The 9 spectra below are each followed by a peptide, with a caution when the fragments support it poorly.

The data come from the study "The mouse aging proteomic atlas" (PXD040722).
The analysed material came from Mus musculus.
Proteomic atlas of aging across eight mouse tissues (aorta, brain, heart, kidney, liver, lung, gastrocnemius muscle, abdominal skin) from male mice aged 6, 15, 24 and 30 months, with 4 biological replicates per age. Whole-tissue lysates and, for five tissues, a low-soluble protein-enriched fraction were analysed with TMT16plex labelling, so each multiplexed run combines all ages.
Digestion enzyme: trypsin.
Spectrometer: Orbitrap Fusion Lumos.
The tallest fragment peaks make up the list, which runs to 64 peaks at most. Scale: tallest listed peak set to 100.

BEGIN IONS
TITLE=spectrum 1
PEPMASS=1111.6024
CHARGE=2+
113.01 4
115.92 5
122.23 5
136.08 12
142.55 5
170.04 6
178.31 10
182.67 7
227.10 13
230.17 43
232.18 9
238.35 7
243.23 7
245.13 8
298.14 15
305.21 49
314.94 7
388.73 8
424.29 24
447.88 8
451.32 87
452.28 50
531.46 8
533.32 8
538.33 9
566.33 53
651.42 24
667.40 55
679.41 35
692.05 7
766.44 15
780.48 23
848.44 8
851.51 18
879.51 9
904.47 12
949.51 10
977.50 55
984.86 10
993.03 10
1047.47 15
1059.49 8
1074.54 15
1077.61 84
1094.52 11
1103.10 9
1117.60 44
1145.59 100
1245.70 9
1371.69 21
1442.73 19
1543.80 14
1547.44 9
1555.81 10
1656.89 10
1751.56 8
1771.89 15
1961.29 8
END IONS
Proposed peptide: [TMTpro]-FNISN[Ammonia-loss]GGPAPEAITDK[TMTpro]
Probability correct: 70%
Precursor neutral mass: 2221.190 Da
Peaks accounted for:
  227.10 internal PE
  298.14 internal ISN[Ammonia-loss]
  305.21 intact tag
  424.29 a1
  451.32 y1
  452.28 b1
  538.33 a2
  566.33 b2
  651.42 a3
  667.40 y3
  679.41 b3
  766.44 b4
  780.48 y4
  851.51 y5
  949.51 a7
  977.50 b7
  1074.54 b8
  1077.61 y7
  1103.10 prec-NH3^2
  1117.60 a9
  1145.59 b9
  1245.70 y9
  1371.69 b11
  1442.73 b12
  1543.80 y13
  1555.81 b13
  1771.89 b15

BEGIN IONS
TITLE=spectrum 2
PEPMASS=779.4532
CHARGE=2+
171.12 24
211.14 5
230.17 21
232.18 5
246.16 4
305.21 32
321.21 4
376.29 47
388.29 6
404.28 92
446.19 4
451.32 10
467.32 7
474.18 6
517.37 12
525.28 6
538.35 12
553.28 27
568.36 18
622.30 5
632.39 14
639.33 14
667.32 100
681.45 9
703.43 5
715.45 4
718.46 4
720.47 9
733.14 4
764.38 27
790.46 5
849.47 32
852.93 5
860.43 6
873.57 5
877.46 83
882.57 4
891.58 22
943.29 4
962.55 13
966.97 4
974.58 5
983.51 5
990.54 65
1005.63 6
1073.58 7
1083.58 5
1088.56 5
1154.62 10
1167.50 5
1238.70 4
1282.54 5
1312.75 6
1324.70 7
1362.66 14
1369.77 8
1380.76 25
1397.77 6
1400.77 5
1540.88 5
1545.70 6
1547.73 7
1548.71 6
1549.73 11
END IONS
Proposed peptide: unassigned
Precursor neutral mass: 1556.892 Da

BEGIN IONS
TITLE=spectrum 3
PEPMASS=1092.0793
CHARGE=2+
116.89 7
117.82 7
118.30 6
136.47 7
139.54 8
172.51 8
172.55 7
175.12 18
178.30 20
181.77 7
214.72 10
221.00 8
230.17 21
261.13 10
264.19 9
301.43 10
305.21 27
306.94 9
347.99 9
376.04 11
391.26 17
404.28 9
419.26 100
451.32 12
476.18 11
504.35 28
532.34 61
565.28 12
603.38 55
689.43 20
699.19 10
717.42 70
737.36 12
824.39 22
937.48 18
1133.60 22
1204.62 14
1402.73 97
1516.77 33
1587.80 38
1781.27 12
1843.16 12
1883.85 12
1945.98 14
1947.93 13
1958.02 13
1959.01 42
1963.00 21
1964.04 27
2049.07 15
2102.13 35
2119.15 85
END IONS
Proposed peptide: [TMTpro]-NIANPTAM[Oxidation]LLSATNM[Dioxidation]LR
Probability correct: 70%
Next best: [TMTpro]-NIANP[Oxidation]TAMLLSATNM[Dioxidation]LR, 15%
Positional isomers that this scan does not fully resolve.
Precursor neutral mass: 2182.144 Da
Peaks accounted for under the best match:
  175.12 y1
  305.21 intact tag
  391.26 a1
  419.26 b1
  504.35 a2
  532.34 b2
  565.28 y4
  603.38 b3
  689.43 a4
  717.42 b4
  737.36 y6
  824.39 y7
  937.48 y8
  1133.60 b8
  1402.73 y13-CH4SO
  1516.77 y14-CH4SO
  1587.80 y15-CH4SO

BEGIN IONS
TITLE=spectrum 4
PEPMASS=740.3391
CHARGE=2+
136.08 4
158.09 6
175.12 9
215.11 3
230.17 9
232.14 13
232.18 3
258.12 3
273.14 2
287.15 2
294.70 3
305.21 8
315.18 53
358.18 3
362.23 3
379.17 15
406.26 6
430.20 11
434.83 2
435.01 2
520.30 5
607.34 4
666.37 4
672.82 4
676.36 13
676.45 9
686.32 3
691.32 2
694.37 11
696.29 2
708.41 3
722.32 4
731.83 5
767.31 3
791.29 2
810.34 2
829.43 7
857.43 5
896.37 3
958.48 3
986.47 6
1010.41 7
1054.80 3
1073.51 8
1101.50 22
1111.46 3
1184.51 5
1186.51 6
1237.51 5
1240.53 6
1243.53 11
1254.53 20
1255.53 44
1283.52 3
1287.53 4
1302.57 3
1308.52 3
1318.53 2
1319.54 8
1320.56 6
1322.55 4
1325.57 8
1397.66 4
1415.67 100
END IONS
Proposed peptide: [TMTpro]-TNSSYEDM[Oxidation]GR
Probability correct: 99%
Bonds covered: 9 of 9; Precursor neutral mass: 1478.664 Da; Cleavage: one end was not made by the enzyme; Stretches of unproven order: none
Peaks accounted for:
  136.08 Y immonium
  158.09 y1-NH3
  175.12 y1
  215.11 y2-NH3
  232.14 y2
  305.21 intact tag
  315.18 y3-CH4SO
  379.17 y3
  406.26 b1
  430.20 y4-CH4SO
  520.30 b2
  607.34 b3
  666.37 a4
  694.37 b4
  731.83 prec-NH3^2
  829.43 a5
  857.43 b5
  896.37 y8-CH4SO
  958.48 a6
  986.47 b6
  1010.41 y9-CH4SO
  1073.51 a7
  1101.50 b7

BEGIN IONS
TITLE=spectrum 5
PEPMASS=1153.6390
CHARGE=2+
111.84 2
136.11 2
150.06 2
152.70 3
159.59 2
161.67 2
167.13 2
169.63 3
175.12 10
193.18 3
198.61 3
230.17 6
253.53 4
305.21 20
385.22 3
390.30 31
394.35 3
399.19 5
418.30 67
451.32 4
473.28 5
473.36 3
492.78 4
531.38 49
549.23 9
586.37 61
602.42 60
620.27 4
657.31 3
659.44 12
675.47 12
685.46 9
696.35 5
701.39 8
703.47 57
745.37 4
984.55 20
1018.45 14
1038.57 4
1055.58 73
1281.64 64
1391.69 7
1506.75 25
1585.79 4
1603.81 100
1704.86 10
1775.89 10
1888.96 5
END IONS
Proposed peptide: [TMTpro]-ILATPPQED[Dehydrated]APSVDIANIR
Probability correct: 45%
Next best: [TMTpro]-ILATPPQE[Dehydrated]DAPSVDIANIR, 45%
Positional isomers that this scan does not fully resolve.
Precursor neutral mass: 2305.263 Da
Peaks accounted for under the best match:
  175.12 y1
  305.21 intact tag
  385.22 y3-NH3
  390.30 a1
  399.19 internal PSVD
  418.30 b1
  473.28 y4
  492.78 y9^2
  531.38 b2
  549.23 internal PPQED[Dehydrated]
  586.37 y5
  602.42 b3
  620.27 internal PPQED[Dehydrated]A
  675.47 a4
  685.46 b4-H2O
  696.35 y13-H2O^2
  701.39 y6
  703.47 b4
  745.37 y14-NH3^2
  984.55 y9
  1055.58 y10
  1281.64 y12
  1391.69 y13-H2O
  1506.75 y14
  1585.79 y15-H2O
  1603.81 y15
  1704.86 y16
  1775.89 y17
  1888.96 y18

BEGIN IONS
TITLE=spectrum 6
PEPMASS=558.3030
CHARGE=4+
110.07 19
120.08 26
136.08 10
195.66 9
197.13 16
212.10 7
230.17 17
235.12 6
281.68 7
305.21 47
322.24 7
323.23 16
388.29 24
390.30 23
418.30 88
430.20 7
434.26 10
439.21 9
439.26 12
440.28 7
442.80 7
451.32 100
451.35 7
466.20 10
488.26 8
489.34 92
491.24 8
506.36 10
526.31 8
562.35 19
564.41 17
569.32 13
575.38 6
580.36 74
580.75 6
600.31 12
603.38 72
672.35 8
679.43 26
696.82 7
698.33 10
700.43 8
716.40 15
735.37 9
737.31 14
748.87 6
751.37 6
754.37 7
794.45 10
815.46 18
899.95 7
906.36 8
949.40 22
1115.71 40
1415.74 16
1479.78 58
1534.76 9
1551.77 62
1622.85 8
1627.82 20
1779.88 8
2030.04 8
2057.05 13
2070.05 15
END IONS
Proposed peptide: not identified
Precursor neutral mass: 2229.183 Da

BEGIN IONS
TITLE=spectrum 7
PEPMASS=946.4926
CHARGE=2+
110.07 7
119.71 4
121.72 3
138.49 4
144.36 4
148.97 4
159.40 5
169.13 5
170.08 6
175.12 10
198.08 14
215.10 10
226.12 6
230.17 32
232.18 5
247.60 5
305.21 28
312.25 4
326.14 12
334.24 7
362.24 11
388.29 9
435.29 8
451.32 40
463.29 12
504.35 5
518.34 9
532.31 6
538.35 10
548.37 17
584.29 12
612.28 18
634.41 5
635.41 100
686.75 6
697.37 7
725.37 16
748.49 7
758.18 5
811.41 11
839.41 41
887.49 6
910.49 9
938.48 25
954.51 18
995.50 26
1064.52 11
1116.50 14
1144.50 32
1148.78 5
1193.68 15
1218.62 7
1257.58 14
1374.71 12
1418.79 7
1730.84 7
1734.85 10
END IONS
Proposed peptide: [+304.2071]-GTC[+45.9877]LNVGC[+45.9877]IPSK[+304.2071]
Probability correct: 90%
Precursor neutral mass: 1890.971 Da
Peaks accounted for:
  305.21 intact tag
  334.24 a1
  362.24 b1
  435.29 a2
  451.32 y1
  463.29 b2
  538.35 y2
  584.29 a3
  612.28 b3
  635.41 y3
  697.37 a4
  725.37 b4
  748.49 y4
  811.41 a5
  839.41 b5
  938.48 b6
  954.51 y6
  995.50 b7
  1116.50 a8
  1144.50 b8
  1257.58 b9

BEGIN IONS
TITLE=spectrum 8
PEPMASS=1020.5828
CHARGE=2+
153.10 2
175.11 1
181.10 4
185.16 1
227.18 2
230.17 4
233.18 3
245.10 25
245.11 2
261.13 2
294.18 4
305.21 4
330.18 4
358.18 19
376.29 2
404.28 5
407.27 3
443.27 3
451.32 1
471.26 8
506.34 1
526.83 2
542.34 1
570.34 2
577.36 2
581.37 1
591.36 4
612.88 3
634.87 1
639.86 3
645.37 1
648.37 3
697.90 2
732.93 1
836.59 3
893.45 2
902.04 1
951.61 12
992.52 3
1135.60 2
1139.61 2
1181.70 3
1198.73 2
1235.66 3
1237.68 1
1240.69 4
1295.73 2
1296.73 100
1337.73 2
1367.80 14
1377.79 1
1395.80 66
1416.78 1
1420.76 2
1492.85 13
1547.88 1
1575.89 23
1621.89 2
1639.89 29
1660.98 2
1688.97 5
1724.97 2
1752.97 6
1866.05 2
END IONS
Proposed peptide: [TMTpro]-VK[TMTpro]DTEDVPM[Oxidation]ILVG
Probability correct: 80%
Next best: [TMTpro]-VK[TMTpro]DTEDVP[Oxidation]MILVG, 15%
Positional isomers that this scan does not fully resolve.
Precursor neutral mass: 2039.151 Da
Peaks accounted for under the best match:
  175.11 y2
  227.18 internal IL
  245.10 internal PM[Oxidation]
  261.13 internal M[Oxidation]I
  305.21 intact tag
  358.18 internal PM[Oxidation]I
  376.29 a1
  404.28 b1
  471.26 internal PM[Oxidation]IL
  570.34 internal PM[Oxidation]ILV
  581.37 y6-CH4SO
  639.86 b6-H2O^2
  645.37 y6
  836.59 b2
  951.61 b3
  1181.70 b5
  1296.73 b6
  1367.80 a7
  1377.79 b7-H2O
  1395.80 b7
  1492.85 b8
  1575.89 b9-CH4SO
  1621.89 b9-H2O
  1639.89 b9
  1688.97 b10-CH4SO
  1724.97 a10
  1752.97 b10
  1866.05 b11

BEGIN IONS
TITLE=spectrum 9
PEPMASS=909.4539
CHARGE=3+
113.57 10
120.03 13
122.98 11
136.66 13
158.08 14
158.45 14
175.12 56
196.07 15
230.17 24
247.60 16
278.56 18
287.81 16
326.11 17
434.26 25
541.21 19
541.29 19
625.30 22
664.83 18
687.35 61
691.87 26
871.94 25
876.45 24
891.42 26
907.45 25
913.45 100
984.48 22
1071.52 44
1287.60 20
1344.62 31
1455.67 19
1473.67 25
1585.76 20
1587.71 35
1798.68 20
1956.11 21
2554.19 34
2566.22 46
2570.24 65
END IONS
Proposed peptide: [TMTpro]-ESGEK[TMTpro]NEGSESAPEGQAQQR
Probability correct: 99%
Bonds covered: 10 of 19; Precursor neutral mass: 2725.340 Da; Cleavage: one end was not made by the enzyme; Stretches of unproven order: S2-K5, S9-E10, P13-E14, G15-Q19
Peaks accounted for:
  175.12 y1
  434.26 b1
  687.35 y6
  691.87 b7^2
  871.94 b11^2
  907.45 b12^2
  913.45 y8
  984.48 y9
  1071.52 y10
  1287.60 y12
  1344.62 y13
  1455.67 y14-H2O
  1473.67 y14
  1587.71 y15